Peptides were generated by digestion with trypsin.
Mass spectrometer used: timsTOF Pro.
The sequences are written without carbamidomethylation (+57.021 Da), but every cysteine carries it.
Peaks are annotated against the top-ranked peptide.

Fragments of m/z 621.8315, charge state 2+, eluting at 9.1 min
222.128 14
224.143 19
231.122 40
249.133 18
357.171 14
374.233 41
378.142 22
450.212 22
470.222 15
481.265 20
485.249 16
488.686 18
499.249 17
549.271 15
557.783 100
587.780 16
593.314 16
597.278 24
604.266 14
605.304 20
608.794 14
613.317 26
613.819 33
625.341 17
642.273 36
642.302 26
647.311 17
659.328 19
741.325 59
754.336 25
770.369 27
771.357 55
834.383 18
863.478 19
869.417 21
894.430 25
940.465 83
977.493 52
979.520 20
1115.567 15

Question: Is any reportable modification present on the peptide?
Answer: No, there is none to report.

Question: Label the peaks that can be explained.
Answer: [(374.233, "y4"), (977.493, "y9"), (557.783, "y10^2 +H"), (642.302, "b5"), (770.369, "b6 +Q"), (869.417, "b7 +V"), (940.465, "b8 +A"), (549.271, "y10-NH3^2"), (249.133, "b2-NH3"), (613.317, "precursor-NH3^2"), (613.819, "precursor-NH3^2 isotope")]

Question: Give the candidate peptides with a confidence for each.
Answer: KHDNFQVAVGK [near certain]